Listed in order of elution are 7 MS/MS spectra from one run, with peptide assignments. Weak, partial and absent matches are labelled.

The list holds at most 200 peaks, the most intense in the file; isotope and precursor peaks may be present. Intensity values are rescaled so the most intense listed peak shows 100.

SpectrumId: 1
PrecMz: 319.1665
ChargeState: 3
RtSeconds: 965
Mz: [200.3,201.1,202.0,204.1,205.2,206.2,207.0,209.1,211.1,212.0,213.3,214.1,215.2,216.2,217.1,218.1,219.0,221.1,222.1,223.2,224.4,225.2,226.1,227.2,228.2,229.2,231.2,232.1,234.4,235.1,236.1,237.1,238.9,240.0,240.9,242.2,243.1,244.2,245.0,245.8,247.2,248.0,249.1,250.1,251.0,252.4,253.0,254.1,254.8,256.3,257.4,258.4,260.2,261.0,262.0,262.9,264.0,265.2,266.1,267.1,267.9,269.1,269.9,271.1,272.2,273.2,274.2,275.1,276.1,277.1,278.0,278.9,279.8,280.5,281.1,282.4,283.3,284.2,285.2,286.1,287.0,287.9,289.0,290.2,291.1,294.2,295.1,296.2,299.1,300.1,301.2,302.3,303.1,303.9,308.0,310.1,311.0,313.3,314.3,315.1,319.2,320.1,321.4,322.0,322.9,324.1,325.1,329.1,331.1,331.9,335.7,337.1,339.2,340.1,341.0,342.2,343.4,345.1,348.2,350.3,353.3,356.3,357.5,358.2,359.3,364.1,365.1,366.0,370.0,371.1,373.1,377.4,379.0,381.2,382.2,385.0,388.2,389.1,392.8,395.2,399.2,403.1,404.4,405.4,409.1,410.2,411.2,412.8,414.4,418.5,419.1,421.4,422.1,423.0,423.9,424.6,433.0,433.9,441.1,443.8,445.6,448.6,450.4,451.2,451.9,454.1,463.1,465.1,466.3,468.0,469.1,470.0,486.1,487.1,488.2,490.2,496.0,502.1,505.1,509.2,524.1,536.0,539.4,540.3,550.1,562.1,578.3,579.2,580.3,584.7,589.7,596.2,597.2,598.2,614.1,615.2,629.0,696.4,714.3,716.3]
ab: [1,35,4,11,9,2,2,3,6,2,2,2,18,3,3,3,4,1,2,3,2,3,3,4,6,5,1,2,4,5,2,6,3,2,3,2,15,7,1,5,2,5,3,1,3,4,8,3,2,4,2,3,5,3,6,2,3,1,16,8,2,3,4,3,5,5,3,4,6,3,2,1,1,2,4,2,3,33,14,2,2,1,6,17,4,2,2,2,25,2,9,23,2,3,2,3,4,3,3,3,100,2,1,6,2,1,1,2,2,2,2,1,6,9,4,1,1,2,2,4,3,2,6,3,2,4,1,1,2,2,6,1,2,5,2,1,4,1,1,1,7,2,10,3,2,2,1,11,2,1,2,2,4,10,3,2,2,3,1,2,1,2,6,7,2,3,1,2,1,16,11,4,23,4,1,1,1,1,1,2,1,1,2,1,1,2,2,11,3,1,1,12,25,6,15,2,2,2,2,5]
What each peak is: 284.2: y2, 486.1: y4, 215.2: a2, 266.1: y2-H2O, 243.1: b2, 614.1: y5, 399.2: y3, 487.1: y4 13C, 615.2: y5 13C
Assignment: IEVQSDHK (99%)

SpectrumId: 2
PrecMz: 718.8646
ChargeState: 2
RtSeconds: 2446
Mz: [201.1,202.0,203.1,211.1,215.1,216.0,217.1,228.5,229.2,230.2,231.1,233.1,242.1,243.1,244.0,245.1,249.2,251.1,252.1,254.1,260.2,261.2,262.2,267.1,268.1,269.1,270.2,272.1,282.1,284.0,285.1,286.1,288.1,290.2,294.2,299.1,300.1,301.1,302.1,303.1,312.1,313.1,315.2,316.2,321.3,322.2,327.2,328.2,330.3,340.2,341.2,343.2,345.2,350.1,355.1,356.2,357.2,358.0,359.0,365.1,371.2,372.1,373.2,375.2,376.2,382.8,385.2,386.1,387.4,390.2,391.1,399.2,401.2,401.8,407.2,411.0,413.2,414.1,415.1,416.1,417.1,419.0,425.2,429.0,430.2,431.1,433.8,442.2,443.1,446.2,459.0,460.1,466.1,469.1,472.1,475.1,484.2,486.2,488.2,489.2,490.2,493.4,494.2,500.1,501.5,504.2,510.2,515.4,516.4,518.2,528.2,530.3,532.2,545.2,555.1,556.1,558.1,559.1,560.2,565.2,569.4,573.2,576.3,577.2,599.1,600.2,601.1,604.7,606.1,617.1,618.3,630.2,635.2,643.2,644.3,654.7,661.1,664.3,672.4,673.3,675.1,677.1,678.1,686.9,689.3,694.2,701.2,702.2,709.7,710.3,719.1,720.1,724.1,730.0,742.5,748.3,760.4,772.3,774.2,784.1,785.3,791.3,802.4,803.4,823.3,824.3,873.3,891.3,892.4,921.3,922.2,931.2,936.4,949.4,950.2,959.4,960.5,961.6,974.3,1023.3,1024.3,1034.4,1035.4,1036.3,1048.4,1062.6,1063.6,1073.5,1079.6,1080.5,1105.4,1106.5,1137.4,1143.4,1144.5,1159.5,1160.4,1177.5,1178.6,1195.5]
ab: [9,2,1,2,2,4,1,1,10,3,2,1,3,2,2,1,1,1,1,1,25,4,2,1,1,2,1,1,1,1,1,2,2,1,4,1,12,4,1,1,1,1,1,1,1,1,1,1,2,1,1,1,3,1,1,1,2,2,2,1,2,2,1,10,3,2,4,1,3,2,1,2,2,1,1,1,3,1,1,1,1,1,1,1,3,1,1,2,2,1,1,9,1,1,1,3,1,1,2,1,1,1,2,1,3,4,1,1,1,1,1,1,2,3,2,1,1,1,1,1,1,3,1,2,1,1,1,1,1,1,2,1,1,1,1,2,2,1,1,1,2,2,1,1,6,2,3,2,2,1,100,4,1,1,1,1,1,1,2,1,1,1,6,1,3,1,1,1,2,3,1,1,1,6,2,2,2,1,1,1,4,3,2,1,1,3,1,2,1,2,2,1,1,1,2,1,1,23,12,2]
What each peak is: 260.2: y2, 1177.5: b9, 1178.6: b9 13C, 375.2: y3, 802.4: b6, 949.4: b7, 689.3: b5, 376.2: y3 13C, 1062.6: b8, 242.1: y2-H2O, 488.2: y4, 950.2: b7 13C, 372.1: a3, 269.1: b2-NH3, 286.1: b2, 357.2: y3-H2O, 1159.5: b9-H2O, 560.2: b4, 803.4: b6 13C, 1160.4: b9-H2O 13C, 1063.6: b8 13C
Assignment: ERNC[+57.0215]ELFLDLK (99%)

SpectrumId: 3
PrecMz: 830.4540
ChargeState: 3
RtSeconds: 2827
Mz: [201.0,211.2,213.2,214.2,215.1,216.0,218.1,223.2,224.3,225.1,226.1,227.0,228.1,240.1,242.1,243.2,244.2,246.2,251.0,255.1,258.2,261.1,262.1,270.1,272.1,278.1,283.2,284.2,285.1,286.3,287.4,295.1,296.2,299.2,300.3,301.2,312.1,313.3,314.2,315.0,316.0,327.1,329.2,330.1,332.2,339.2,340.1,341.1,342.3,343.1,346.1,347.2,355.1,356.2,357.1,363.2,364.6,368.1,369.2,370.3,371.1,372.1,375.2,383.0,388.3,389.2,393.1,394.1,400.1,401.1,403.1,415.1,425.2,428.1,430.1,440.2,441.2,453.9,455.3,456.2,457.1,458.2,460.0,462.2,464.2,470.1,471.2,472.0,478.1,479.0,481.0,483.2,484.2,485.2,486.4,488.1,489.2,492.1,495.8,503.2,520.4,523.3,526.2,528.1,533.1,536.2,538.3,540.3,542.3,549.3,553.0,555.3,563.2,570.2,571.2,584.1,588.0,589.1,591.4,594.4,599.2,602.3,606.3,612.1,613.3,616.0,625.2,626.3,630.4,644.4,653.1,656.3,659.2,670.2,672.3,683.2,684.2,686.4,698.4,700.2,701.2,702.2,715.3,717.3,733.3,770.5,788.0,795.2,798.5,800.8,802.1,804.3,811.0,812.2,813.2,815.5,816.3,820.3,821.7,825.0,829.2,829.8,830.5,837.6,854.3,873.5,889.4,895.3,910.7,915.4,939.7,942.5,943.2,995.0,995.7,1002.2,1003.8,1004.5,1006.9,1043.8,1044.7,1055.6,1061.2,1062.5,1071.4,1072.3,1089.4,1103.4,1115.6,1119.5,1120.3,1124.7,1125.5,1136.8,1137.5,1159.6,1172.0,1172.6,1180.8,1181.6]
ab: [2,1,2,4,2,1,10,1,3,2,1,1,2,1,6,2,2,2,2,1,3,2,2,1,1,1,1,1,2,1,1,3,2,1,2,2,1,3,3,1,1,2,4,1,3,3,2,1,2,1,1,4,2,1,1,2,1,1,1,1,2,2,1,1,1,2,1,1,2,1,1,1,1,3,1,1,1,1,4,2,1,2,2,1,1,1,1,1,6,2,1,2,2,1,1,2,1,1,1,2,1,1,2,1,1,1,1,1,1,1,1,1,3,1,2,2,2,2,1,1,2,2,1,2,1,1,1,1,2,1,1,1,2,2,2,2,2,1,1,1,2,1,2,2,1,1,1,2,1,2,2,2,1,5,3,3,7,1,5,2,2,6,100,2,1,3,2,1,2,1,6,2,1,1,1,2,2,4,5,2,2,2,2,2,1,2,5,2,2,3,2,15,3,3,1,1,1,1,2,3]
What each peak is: 1124.7: y21^2+, 218.1: y2, 816.3: y7, 242.1: b2, 478.1: y4, 939.7: y17^2+, 1006.9: b19^2+, 347.2: y3, 313.3: b3, 1136.8: b21^2+, 837.6: b16^2+, 479.0: y4 13C, 889.4: b9, 915.4: y8, 606.3: y5, 644.4: y11^2+, 370.3: b4, 240.1: y4^2+
Assignment: KIAGLEGYGLSISERVPLQMEAK (50%) / KIAGLEGYGLSISERVPIQMEAK (50%)
Mass alone cannot separate the I and L versions.

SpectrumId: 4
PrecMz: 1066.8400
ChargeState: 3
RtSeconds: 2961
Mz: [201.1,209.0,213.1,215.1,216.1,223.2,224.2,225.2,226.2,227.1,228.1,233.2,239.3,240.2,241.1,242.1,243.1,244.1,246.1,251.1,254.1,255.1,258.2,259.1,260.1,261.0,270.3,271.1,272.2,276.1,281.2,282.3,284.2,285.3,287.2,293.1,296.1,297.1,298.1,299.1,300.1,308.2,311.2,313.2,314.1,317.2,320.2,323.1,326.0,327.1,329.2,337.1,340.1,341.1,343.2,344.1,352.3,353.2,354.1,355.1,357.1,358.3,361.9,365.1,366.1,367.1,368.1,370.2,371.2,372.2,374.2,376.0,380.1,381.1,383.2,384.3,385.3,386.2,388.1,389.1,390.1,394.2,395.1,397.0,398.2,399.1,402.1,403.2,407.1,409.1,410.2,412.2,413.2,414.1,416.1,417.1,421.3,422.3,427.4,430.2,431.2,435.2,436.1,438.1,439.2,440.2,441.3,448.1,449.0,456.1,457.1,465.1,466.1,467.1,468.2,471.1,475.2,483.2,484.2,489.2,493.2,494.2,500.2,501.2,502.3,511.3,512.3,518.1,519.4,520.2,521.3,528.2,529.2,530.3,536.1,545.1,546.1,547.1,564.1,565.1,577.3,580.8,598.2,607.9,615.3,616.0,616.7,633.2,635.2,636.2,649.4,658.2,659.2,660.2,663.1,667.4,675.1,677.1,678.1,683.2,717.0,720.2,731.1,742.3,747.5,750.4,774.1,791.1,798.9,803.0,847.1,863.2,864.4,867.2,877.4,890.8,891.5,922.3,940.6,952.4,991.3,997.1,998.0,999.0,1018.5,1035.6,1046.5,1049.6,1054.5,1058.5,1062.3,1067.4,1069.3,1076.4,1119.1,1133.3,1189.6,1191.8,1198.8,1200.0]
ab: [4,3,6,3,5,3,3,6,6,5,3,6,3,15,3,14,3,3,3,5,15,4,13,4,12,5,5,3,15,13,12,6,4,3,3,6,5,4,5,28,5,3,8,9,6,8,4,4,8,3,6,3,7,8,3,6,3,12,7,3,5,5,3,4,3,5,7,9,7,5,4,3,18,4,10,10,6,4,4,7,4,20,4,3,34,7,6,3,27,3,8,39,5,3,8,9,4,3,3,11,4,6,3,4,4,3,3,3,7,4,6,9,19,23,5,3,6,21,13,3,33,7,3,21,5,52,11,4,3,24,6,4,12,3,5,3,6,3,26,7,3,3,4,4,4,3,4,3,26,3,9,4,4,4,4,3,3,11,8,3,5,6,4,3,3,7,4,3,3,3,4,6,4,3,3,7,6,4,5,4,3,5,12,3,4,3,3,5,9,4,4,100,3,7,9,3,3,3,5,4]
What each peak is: 511.3: b6-H2O, 412.2: b5-H2O, 407.1: y3, 635.2: y5, 520.2: y4, 501.2: a6, 254.1: b3-H2O, 272.2: b3, 276.1: y2, 529.2: b6, 512.3: b6-H2O 13C, 430.2: b5, 750.4: y6, 389.1: y3-H2O, 329.2: b4, 521.3: y4 13C, 413.2: b5-H2O 13C, 431.2: b5 13C, 636.2: y5 13C, 244.1: a3, 530.3: b6 13C
Assignment: LGTGTVPSSYEINMSGGDLANRDIDDLMEK (90%)

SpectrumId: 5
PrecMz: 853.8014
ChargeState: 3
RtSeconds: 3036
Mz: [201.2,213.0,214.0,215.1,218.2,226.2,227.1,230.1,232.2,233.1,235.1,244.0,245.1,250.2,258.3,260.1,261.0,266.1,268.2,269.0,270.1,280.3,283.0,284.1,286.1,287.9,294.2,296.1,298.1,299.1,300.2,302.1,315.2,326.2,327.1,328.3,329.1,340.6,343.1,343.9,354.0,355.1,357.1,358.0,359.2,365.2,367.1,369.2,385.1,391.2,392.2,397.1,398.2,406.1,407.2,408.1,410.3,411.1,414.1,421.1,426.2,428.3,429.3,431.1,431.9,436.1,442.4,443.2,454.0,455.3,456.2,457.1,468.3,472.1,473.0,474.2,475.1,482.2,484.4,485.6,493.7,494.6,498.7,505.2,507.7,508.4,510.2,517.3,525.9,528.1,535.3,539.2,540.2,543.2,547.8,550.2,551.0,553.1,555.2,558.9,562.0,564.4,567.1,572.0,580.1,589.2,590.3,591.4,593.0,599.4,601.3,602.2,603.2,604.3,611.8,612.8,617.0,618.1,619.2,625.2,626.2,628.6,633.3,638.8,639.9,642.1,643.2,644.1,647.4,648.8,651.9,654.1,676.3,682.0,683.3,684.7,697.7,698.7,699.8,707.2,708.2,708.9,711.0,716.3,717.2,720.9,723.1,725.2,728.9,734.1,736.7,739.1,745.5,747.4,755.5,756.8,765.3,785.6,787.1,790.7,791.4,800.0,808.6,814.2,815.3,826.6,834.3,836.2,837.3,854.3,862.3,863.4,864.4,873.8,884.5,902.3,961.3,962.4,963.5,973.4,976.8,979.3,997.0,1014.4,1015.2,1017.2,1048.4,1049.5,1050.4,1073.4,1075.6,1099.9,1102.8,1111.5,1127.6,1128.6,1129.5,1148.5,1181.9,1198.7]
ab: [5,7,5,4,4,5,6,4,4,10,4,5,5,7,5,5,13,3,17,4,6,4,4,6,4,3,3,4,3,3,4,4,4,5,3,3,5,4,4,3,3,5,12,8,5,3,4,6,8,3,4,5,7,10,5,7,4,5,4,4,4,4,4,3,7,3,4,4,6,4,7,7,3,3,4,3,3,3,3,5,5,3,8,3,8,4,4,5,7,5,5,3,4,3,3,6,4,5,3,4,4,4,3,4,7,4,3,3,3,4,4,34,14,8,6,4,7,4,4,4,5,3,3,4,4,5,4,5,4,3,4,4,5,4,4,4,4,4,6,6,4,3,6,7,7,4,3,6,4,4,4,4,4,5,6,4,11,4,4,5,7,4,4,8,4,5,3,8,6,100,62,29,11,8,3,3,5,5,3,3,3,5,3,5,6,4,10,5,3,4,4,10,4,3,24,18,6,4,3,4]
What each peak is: 862.3: y7, 602.2: y5, 863.4: y7 13C, 1127.6: b10, 1128.6: b10 13C, 603.2: y5 13C, 765.3: y6, 406.1: y3, 1048.4: y9, 498.7: b9-H2O^2+ or b14-H2O^3+, 507.7: b9^2+, 1015.2: y18^2+, 961.3: y8, 1049.5: y9 13C, 244.0: b2, 505.2: y4
Assignment: DKETGRLTLLPSTVSVPYPVC[+57.0215]VK (99%)

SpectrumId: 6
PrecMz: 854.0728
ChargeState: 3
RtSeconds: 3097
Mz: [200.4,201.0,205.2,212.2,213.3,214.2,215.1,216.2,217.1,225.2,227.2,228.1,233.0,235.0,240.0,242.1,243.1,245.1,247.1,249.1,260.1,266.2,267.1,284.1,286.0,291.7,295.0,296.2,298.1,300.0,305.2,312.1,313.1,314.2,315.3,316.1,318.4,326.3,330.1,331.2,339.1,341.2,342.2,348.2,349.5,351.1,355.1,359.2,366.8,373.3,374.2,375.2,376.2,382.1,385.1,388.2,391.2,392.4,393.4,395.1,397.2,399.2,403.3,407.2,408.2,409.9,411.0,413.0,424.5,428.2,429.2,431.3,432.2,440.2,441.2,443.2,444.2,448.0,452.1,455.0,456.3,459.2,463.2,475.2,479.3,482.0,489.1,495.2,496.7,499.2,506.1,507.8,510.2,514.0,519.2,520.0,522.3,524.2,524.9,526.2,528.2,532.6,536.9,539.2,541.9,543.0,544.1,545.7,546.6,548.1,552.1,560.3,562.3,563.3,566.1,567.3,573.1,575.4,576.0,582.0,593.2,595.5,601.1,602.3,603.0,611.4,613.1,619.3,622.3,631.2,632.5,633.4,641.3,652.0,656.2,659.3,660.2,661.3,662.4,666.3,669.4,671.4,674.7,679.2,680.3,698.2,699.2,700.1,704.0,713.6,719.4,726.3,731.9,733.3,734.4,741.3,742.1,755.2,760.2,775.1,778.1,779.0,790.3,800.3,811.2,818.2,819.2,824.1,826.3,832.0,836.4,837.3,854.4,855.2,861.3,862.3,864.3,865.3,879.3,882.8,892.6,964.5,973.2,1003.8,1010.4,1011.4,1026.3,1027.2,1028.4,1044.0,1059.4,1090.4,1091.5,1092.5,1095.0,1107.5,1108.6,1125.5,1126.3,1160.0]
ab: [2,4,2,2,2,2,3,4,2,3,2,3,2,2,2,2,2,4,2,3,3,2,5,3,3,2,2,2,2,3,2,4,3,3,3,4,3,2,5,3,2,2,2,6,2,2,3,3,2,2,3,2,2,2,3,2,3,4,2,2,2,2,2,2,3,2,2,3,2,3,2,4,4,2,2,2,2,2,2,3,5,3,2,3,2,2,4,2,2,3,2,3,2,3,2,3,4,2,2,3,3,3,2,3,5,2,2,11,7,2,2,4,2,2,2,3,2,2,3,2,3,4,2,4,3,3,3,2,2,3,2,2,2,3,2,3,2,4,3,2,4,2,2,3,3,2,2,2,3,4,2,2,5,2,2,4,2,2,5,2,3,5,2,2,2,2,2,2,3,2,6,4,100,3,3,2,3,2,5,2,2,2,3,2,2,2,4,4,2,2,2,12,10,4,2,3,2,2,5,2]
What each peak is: 1090.4: y10, 1091.5: y10 13C, 879.3: b8, 267.1: b2, 602.3: y6, 260.1: y2, 864.3: y8, 679.2: b6, 1125.5: b10, 566.1: b5, 1010.4: b9, 865.3: y8 13C
Assignment: EHSPDLVTMDITMPEM[+15.9949]DGITALK (95%)

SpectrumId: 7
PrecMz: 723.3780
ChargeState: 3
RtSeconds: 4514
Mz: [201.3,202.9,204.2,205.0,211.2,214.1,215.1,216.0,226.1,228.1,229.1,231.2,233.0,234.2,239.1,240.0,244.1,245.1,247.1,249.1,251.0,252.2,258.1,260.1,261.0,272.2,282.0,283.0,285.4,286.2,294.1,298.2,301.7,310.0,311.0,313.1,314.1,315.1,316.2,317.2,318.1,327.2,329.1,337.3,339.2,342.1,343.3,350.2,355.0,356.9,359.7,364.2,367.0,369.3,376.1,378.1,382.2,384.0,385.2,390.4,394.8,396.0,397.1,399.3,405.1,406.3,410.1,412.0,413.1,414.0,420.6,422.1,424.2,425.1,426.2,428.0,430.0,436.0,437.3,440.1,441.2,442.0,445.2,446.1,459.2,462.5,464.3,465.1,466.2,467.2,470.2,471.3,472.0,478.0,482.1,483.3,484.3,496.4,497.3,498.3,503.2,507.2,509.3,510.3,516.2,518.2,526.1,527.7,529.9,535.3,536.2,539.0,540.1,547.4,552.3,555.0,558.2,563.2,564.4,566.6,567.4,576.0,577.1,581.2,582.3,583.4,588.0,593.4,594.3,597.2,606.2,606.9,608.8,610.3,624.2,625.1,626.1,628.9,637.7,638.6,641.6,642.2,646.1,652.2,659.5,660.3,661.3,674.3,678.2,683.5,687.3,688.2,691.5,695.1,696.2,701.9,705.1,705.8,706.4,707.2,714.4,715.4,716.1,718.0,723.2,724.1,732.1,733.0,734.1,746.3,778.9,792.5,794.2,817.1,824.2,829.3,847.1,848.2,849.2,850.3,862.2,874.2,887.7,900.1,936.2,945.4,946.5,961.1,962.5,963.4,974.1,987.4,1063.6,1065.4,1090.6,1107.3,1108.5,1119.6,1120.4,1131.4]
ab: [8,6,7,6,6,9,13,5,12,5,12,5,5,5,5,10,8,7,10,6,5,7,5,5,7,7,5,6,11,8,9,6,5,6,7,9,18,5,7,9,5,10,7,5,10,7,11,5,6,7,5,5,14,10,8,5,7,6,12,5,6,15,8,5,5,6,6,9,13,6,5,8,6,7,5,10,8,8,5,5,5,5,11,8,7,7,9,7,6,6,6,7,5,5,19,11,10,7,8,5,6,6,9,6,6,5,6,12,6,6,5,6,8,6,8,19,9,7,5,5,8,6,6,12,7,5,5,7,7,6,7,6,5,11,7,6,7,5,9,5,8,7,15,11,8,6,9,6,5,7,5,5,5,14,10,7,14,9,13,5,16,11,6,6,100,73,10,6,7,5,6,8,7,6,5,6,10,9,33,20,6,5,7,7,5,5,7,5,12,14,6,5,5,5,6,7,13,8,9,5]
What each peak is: 849.2: y8, 850.3: y8 13C, 705.1: y6, 962.5: y9, 445.2: y4, 732.1: b7 or b14^2+, 558.2: y5, 317.2: y3, 1107.3: b10, 261.0: b2
Assignment: LM[+15.9949]NGNDAFLDVIGSFIQLGK (99%)

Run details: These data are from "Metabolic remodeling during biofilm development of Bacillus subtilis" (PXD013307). Sample origin: Bacillus subtilis subsp. subtilis NCIB 3610 = ATCC 6051 = DSM 10. Enzyme: trypsin. Ion dissociation was performed by HCD. Fragment tolerance: 0.5 m/z.